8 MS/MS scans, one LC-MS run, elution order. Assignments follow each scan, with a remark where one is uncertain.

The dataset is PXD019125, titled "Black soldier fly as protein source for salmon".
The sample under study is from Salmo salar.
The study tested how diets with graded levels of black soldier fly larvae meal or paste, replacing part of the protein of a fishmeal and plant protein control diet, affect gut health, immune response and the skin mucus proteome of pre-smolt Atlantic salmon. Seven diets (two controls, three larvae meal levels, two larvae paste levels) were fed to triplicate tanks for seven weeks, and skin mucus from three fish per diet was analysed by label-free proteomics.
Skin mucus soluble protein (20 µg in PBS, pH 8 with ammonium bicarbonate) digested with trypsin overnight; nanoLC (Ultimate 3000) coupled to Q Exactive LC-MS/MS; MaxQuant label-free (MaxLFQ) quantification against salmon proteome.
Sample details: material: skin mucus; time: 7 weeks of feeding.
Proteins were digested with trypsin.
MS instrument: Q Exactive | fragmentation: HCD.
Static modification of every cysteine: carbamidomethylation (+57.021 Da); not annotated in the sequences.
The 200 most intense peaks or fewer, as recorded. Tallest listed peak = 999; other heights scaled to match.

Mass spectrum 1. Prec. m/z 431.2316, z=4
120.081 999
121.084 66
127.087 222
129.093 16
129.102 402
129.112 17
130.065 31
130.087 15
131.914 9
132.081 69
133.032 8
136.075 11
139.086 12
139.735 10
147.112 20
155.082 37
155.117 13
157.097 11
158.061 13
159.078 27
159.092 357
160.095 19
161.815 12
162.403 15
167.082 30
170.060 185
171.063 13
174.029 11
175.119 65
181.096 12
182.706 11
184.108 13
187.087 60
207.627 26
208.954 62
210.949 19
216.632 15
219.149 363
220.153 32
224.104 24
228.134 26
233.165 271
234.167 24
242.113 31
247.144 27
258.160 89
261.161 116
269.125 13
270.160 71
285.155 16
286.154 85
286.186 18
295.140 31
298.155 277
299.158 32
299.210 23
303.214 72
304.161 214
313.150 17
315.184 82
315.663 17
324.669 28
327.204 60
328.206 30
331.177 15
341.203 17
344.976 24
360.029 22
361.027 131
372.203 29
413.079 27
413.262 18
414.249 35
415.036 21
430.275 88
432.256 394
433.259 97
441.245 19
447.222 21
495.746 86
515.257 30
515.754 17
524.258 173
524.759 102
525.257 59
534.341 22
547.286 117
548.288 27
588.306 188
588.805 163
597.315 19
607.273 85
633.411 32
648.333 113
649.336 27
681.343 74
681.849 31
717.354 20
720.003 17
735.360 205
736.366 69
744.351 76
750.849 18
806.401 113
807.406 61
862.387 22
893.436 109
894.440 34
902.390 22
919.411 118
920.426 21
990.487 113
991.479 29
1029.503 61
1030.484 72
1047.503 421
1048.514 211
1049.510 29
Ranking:
  IFVWKGPSASTDERK isolated at M+1 [high, 99%]
Modifications: none | Matched intensity: 69% | Bonds covered: 13 of 14 | Organism: Salmo salar | Precursor neutral mass: 1720.897 Da (M+1 peak)
Matched peaks: Imm-F = 120.081, Imm-F isotope = 121.084, internal GP-CO = 127.087, y1-H2O = 129.102, Imm-R = 129.112, y1-NH3 = 130.087, y1 = 147.112, internal GP = 155.082, internal SA = 159.078, Imm-W = 159.092, Imm-W isotope = 160.095, y3-H2O^2 = 207.627, y3^2 = 216.632, internal FV-CO = 219.149, internal FV-CO isotope = 220.153, internal GPS-H2O = 224.104, a2 = 233.165, a2 isotope = 234.167, internal GPS = 242.113, internal FV = 247.144, internal VW-CO = 258.160, b2 = 261.161, internal VW = 286.154, y2-NH3 = 286.186, y2 = 303.214, internal GPSA = 313.150, internal WK = 315.184, y5-H2O^2 = 315.663, y5^2 = 324.669, internal WKG = 372.203, y3-H2O = 414.249, y8^2 = 447.222, y9^2 = 495.746, y10-H2O^2 = 515.257, y10-H2O^2 isotope = 515.754, y10^2 = 524.258, y10^2 isotope = 524.759, y10^2 2nd isotope = 525.257, y4 = 547.286, y4 isotope = 548.288, y11^2 = 588.306, y11^2 isotope = 588.805, y5 = 648.333, y5 isotope = 649.336, y12^2 = 681.343, y12^2 isotope = 681.849, y6-H2O = 717.354, y6 = 735.360, y6 isotope = 736.366, y7 = 806.401, y7 isotope = 807.406, y8 = 893.436, y8 isotope = 894.440, y9 = 990.487, y10-H2O = 1029.503, y10-NH3 = 1030.484, y10 = 1047.503, y10 isotope = 1048.514, y10 2nd isotope = 1049.510

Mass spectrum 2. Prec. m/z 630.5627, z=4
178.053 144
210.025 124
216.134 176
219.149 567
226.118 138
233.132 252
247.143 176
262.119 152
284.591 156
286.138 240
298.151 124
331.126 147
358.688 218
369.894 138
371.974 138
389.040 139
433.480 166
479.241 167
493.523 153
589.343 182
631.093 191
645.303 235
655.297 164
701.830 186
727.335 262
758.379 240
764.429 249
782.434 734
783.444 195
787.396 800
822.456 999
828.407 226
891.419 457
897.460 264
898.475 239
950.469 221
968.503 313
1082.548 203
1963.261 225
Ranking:
  WKTDNVM[Oxidation]ILGDFNADGSYLSKK isolated at M+1 [fairly high, 85%]
  another sequence or form [very low, 15%]
Modifications: oxidation on M7 | Matched intensity: 34% | Bonds covered: 6 of 21 | Precursor neutral mass: 2518.222 Da (M+1 peak)
Matched peaks: internal LGD = 286.138, b2-NH3 = 298.151, internal TDN = 331.126, b5 = 645.303, b6-NH3 = 727.335, y7-H2O = 764.429, y7 = 782.434, y7 isotope = 783.444, b7 = 891.419, y8 = 897.460, y9 = 968.503, y10 = 1082.548

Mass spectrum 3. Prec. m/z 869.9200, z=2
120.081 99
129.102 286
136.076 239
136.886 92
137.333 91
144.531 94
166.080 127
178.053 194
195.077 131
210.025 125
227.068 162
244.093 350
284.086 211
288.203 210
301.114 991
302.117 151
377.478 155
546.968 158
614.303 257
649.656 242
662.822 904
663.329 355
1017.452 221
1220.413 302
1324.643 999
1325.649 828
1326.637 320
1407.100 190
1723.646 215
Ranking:
  DQGIPPICYNYEIR isolated at M+1 [fairly high, 90%]
Modifications: only the fixed ones | Matched intensity: 68% | Bonds covered: 6 of 13 | Precursor neutral mass: 1737.825 Da (M+1 peak)
Matched peaks: Imm-Y = 136.076, b2-NH3 = 227.068, b2 = 244.093, b3-NH3 = 284.086, y2 = 288.203, b3 = 301.114, b3 isotope = 302.117, y9^2 = 614.303, y10^2 = 662.822, y10^2 isotope = 663.329, y7 = 1017.452, y10 = 1324.643, y10 isotope = 1325.649

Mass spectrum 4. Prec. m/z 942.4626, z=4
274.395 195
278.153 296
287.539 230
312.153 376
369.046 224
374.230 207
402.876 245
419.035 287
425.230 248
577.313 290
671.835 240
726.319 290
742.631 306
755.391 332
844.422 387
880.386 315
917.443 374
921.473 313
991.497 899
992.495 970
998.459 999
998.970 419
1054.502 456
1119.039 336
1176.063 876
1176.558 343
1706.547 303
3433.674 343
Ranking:
  GMEDVKALFPVDINQLSEN[Deamidated]HLRSESEATQTFMK isolated at M+1 [very low, 25%]
  GMEDVKALFPVDINQLSENHLRSESEATQTFMK isolated at M+2 [very low, 20%]
  GMEDVKALFPVDINQLSENHLRSESEATQ[Deamidated]TFMK isolated at M+1 [very low, 5%]
  another sequence or form [low, 50%]
Either deamidation, or the instrument picked a heavier isotope.
Precursor neutral mass: 3765.821 Da (M+1 peak)
Matched peaks for the leading candidate: y2 = 278.153, y3 = 425.230, y6 = 755.391, b8 = 844.422, b9 = 991.497, b9 isotope = 992.495, y17^2 = 998.459, y19^2 = 1119.039, y20^2 = 1176.063, y20^2 isotope = 1176.558

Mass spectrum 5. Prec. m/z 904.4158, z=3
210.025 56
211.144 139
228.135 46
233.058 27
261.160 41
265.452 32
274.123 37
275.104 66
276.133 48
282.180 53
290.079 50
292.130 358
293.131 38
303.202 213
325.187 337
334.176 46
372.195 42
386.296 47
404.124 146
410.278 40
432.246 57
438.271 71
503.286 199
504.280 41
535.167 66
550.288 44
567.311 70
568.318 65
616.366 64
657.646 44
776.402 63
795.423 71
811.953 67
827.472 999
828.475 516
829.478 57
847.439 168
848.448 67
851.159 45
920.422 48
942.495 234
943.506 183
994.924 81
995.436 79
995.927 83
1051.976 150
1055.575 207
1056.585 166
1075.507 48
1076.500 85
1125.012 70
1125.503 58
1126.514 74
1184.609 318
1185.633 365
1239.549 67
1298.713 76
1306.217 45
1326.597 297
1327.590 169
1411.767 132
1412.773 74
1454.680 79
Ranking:
  GIYQFLCENMKSYNDACLAEGVK isolated at M+1 [high, 99%]
Modifications: only the fixed ones | Matched intensity: 25% | Bonds covered: 13 of 22 | Precursor neutral mass: 2710.226 Da (M+1 peak)
Matched peaks: y3 = 303.202, b3 = 334.176, internal CEN = 404.124, y4 = 432.246, y5 = 503.286, internal CENM = 535.167, y6 = 616.366, y7 = 776.402, y8 = 847.439, y8 isotope = 848.448, y17^2 = 994.924, y10 = 1076.500, y19^2 = 1125.012, y11 = 1239.549, y12 = 1326.597, y12 isotope = 1327.590, y13 = 1454.680

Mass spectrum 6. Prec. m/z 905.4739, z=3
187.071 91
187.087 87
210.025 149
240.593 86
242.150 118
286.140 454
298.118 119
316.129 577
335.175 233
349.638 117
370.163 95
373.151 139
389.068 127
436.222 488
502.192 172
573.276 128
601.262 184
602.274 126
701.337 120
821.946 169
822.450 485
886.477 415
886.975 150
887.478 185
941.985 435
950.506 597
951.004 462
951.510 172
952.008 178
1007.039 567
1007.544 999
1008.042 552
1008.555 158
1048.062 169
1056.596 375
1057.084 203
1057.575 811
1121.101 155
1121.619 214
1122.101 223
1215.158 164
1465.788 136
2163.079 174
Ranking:
  VGEWEVIQESGATLRPLSGPGLTGMK isolated at M+2 [fairly high, 90%]
Modifications: none | Matched intensity: 77% | Bonds covered: 10 of 25 | Precursor neutral mass: 2713.400 Da (M+2 peak)
Matched peaks: internal GE = 187.071, internal IQ = 242.150, b3 = 286.140, internal EW-H2O = 298.118, internal EW = 316.129, y3 = 335.175, internal GEW = 373.151, y4 = 436.222, internal GEWE = 502.192, b5 = 601.262, y17^2 = 821.946, y17^2 isotope = 822.450, y18^2 = 886.477, y18^2 isotope = 886.975, y18^2 2nd isotope = 887.478, y19-NH3^2 = 941.985, y19^2 = 950.506, y19^2 isotope = 951.004, y19^2 2nd isotope = 951.510, y19^2 3rd isotope = 952.008, y20^2 = 1007.039, y20^2 isotope = 1007.544, y20^2 2nd isotope = 1008.042, y21-NH3^2 = 1048.062, y11 = 1057.575, y22^2 = 1121.101

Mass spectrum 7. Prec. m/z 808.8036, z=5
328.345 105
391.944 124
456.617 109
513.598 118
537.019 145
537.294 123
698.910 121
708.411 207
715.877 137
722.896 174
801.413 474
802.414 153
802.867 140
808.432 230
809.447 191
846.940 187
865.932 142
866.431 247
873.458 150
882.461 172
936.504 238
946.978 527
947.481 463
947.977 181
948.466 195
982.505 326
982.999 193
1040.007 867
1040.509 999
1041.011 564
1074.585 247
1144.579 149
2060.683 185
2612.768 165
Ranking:
  SFVRPSGTEDVVRVYAEADTQESADALAHEVSLAVYR isolated at M+2 [fairly high, 90%]
Modifications: none | Matched intensity: 71% | Bonds covered: 11 of 36 | Organism: Salmo salar | Precursor neutral mass: 4038.982 Da (M+2 peak)
Matched peaks: y9^2 = 537.294, y6 = 708.411, b13^2 = 715.877, y15^2 = 801.413, b15^2 = 846.940, y16^2 = 865.932, y16^2 isotope = 866.431, b16-H2O^2 = 873.458, b16^2 = 882.461, y8 = 936.504, b17^2 = 946.978, b17^2 isotope = 947.481, b17^2 2nd isotope = 947.977, b18^2 = 982.505, b18^2 isotope = 982.999, b19^2 = 1040.007, b19^2 isotope = 1040.509, b19^2 2nd isotope = 1041.011

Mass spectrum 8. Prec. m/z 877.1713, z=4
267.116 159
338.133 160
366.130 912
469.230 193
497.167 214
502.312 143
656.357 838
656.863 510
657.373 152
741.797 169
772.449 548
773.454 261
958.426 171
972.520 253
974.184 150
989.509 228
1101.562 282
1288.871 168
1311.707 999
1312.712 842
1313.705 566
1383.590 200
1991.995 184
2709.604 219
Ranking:
  SDYMVGSYGPRPNEYDFLTPLEEAPKGMLAR isolated at M+2 [low, 60%]
  another sequence or form [low, 40%]
Precursor neutral mass: 3504.656 Da (M+2 peak)
Matched peaks: a3 = 338.133, b3 = 366.130, internal PLEE = 469.230, b4 = 497.167, y12^2 = 656.357, y12^2 isotope = 656.863, y7 = 772.449, y7 isotope = 773.454, y9 = 972.520, y10 = 1101.562, y12 = 1311.707, y12 isotope = 1312.712, y12 2nd isotope = 1313.705